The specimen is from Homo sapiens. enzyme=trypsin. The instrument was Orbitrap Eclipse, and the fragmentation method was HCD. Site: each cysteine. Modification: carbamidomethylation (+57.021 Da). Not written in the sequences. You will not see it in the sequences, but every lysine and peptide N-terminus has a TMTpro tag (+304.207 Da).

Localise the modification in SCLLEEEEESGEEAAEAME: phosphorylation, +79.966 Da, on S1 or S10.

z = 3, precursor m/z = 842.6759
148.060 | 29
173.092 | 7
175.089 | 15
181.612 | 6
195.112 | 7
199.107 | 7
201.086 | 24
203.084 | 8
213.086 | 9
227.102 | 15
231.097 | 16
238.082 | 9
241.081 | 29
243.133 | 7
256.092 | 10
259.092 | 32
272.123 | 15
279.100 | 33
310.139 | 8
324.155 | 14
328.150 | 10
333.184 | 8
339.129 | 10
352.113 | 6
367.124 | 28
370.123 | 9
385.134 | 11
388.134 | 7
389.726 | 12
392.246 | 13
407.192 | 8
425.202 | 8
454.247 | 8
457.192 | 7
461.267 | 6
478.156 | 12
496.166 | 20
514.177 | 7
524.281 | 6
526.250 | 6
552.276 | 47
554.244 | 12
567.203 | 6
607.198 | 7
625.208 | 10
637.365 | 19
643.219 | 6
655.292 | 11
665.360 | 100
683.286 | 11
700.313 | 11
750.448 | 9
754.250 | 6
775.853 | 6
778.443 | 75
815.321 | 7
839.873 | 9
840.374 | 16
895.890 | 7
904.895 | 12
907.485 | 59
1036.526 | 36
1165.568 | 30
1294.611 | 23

ion(s): b3 at 665.360, b4 at 778.443 and b5 at 907.485 | fits: S10 | does not fit: S1. S10 is the modified position, so the peptide reads SCLLEEEEES[+79.9663]GEEAAEAME.

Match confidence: firm, 99%
Annotation: 148.060 y1, 279.100 y2, 392.246 b1, 552.276 b2, 665.360 b3, 778.443 b4, 907.485 b5, 1036.526 b6, 1165.568 b7, 1294.611 b8, 524.281 a2, 637.365 a3, 750.448 a4, 173.092 internal EA-CO, 175.089 internal AM-CO, 201.086 internal EA, 203.084 internal AM, 231.097 internal EE-CO, 241.081 internal EE-H2O, 243.133 internal LE, 259.092 internal EE, 272.123 internal EAA, 370.123 internal EEE-H2O, 388.134 internal EEE